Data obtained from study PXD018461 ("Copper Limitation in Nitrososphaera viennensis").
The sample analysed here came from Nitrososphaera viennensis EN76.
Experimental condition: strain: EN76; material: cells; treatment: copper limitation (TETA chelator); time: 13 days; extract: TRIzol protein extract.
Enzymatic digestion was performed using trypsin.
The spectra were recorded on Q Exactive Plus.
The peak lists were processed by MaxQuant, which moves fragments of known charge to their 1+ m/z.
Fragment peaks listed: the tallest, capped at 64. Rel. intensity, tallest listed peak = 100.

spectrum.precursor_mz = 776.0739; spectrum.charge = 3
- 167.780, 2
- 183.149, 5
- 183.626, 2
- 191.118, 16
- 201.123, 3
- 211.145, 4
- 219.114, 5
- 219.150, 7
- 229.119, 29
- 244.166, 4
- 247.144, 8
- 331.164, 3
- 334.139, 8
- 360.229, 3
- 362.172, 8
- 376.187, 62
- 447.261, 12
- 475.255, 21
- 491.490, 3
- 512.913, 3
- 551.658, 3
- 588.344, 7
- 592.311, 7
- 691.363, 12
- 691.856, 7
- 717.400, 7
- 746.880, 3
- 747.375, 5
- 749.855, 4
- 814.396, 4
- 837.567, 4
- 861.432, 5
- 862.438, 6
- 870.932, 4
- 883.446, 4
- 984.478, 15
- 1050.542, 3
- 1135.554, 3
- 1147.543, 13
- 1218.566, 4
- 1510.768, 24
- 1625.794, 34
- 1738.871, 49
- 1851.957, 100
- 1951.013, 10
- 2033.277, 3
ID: LDFVILDEPTTHLDEERRK (99%)
PTMs: none
Formula: C102H164N28O34
Theoretical neutral mass: 2325.1965 Da
Share of listed intensity explained: 76%
Bonds covered: 10 of 18
Neutral mass: 2325.200 Da
Ions assigned:
a2	201.123
int(FV-CO)	219.150
b2	229.119
int(FV)	247.144
int(FVI)	360.229
int(DFV)	362.172
b3	376.187
a4	447.261
b4	475.255
b5	588.344
y9^2	592.311
b12^2	691.363
y5	717.400
y12-H2O^2	746.880
y12-NH3^2	747.375
y14-NH3^2	861.432
y12	1510.768
y13	1625.794
b15	1738.871
y15	1851.957
y16	1951.013